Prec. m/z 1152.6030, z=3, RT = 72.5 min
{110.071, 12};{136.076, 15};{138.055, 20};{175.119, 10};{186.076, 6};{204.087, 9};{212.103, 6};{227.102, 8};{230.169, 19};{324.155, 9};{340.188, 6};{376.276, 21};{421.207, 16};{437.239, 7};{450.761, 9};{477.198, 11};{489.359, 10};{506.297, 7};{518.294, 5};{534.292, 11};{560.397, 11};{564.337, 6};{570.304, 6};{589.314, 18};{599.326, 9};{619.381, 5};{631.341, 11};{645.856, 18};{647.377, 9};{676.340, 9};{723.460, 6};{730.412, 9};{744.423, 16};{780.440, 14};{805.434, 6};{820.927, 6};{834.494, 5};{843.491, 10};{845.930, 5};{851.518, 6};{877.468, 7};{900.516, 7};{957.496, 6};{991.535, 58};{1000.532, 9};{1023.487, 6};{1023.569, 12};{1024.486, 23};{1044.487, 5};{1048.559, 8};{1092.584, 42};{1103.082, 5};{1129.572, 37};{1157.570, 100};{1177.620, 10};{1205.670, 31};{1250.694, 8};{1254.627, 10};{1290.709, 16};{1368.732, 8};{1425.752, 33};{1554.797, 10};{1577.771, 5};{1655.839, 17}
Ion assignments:
376.28 y1 +K[+229.1629]
489.36 y2 +L
560.40 y3 +A
723.46 y4 +Y
851.52 y5 +Q
1023.57 y7 +GD
1250.69 y9 +NL
631.34 b3 +[+229.1629]-THY
744.42 b4 +I
843.49 b5 +V
900.52 b6 +G
450.76 b6++
1177.62 b8 +YN
589.31 b8++
1290.71 b9 +L
645.86 b9++
834.49 y5-NH3
477.20 internal-PSYE
110.07 Imm-H
136.08 Imm-Y
230.17 tag ion
Hits: {"[+229.1629]-THYIVGYNLPSYEYLYNLGDQYALK[+229.1629]": "99%"}
PTMs: a TMT 6/10/11-plex tag on the N-terminus and a TMT 6/10/11-plex tag on K25; Formula: C158[13C]8H241N33[15N]2O45; Monoisotopic mass: 3454.7855 Da; Mass error: +0.5 ppm; Cleavages seen: 13 of 24; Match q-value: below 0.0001

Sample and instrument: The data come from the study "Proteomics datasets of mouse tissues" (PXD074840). The analysed material came from Mus musculus. Sample details: strain: C57BL/6N; sex: male and female mixed in TMT set. Protease for the digest: trypsin. The fragmentation method was HCD, and the measurements were made on Orbitrap Exploris 240.